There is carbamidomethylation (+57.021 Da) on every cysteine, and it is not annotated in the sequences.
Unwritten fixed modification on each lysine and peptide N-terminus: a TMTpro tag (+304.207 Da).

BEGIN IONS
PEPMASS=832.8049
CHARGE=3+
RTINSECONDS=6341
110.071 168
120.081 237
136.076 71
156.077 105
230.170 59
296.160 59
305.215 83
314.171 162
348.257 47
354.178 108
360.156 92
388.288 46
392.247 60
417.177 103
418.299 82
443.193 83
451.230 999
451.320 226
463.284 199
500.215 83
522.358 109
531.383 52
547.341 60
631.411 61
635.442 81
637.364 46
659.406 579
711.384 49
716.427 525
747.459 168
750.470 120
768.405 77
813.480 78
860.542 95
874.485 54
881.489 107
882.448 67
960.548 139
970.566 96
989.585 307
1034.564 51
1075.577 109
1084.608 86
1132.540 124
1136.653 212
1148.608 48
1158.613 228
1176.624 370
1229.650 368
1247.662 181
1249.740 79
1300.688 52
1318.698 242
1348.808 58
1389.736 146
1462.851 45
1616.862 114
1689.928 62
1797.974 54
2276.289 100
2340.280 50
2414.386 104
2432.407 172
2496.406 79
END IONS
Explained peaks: 110.071 = imm H | 120.081 = imm F | 305.215 = whole tag | 418.299 = b1 | 451.320 = y1 | 522.358 = y2 | 531.383 = b2 | 635.442 = y3 | 747.459 = b4 | 750.470 = y4 | 860.542 = b5 | 970.566 = y6-CH4SO | 989.585 = b6 | 1034.564 = y6 | 1084.608 = y7-CH4SO | 1136.653 = b7 | 1148.608 = y7 | 1249.740 = b8 | 1348.808 = b9 | 1462.851 = b10 | 1797.974 = b13-CH4SO | 2496.406 = p
What it could be:
1. LLSEIEFLVNHM(ox)DLAK 99%
Modified residues: oxidation on M12; Molecular formula: C101[13C]14H188N22[15N]4O32S; Mass error: -1.0 ppm; Matched intensity: 28%; Bonds covered: 13 of 15

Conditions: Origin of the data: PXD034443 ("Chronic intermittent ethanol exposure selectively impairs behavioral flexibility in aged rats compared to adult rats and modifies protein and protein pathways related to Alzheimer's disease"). This sample is of Rattus norvegicus origin. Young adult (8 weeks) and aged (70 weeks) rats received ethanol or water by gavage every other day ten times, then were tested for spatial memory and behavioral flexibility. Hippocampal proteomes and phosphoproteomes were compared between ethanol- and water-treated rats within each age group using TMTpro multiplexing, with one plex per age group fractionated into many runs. Experimental condition: material: hippocampus; time: young adult (8 weeks old at start); tmt mix: ethanol gavage and water gavage rats; fraction: 9. Digestion enzyme: trypsin. These spectra were measured on Q Exactive HF.